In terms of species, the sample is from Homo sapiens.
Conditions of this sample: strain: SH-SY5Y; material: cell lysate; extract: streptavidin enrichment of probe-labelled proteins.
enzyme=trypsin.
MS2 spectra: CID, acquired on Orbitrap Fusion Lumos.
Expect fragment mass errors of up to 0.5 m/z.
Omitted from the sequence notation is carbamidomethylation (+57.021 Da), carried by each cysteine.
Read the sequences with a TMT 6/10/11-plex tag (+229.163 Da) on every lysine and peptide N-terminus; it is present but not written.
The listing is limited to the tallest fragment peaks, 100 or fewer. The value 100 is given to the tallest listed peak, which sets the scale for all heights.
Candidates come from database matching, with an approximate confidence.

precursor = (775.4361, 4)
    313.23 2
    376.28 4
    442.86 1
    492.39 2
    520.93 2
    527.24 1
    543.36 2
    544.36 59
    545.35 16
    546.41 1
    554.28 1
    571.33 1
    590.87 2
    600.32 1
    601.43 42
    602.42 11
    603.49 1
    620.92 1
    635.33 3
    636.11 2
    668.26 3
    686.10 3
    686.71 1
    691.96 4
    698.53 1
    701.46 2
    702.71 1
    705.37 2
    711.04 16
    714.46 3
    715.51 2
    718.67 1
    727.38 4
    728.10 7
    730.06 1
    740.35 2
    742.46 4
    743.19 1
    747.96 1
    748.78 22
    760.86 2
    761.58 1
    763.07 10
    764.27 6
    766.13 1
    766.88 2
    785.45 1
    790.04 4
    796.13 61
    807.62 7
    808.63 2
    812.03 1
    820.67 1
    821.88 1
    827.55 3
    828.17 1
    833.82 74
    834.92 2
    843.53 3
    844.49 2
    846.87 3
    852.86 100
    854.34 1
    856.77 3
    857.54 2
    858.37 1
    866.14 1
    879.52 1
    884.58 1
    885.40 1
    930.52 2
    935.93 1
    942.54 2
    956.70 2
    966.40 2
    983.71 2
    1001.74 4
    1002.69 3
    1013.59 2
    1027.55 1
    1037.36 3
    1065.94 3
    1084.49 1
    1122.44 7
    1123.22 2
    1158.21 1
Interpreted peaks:
| m/z | ion |
|---|---|
| 376.28 | y1 +K |
| 544.36 | y3 +PA |
| 601.43 | y4 +G |
| 714.46 | y5 +I |
| 742.46 | b6 |
| 983.71 | b9 +AAV |
| 807.62 | b17++ |
| 1001.74 | b21++ |
| 727.38 | b15-H2O++ |
| 763.07 | b16-H2O++ |
| 545.35 | y3 isotope |
| 602.42 | y4 isotope |
| 715.51 | y5 isotope |
First choice: AAEAVAAAVGTGATTAAVM[Oxidation]AAAGIAAIGPAK
Posterior probability: 90%
Modifications: oxidation on M19
Monoisotopic mass: 3097.7211 Da
Precursor mass error: -1.9 ppm
Intensity explained: 29%
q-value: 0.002
Protein: Microtubule-associated protein 1B (MAP1B, P46821)
Location: 791-821
Species: Homo sapiens
Order not fixed by the main ion series: A1-A6, A7-V9, G10-A17, V18-A21, A22-A26, P29-A30